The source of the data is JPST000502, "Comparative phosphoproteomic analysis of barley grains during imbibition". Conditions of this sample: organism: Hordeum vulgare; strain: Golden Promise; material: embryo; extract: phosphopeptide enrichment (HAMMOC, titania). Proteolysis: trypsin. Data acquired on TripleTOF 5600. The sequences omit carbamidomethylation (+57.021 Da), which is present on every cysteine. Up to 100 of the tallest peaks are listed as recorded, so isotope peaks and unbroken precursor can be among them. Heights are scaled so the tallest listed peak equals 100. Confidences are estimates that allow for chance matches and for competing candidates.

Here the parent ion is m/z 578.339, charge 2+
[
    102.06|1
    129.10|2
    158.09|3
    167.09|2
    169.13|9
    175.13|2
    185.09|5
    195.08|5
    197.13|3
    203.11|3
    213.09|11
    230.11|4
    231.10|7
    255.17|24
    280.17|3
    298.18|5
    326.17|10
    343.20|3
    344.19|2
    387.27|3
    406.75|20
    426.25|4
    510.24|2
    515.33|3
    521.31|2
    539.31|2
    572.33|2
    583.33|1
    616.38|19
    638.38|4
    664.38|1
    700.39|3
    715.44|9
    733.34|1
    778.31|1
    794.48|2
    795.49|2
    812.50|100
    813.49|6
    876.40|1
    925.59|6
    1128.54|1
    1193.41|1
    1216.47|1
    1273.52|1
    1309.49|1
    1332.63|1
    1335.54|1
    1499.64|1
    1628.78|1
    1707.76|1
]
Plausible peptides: {"ETIPVTQLVR": 0.99}
Modified residues: none
Molecular formula: C51H90N14O16
Calculated monoisotopic mass: 1154.6659 Da
Bond coverage: 6 of 9
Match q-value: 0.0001
Observed mass: 1154.663 Da
Peak labels: internal PV-CO 169.13, internal PV 197.13, a2 203.11, b2-H2O 213.09, b2 231.10, internal PVT 298.18, b3-H2O 326.17, internal TQL 343.20, y3 387.27, y7++ 406.75, y4 515.33, y5 616.38, y6 715.44, y7-H2O 794.48, y7 812.50, y8 925.59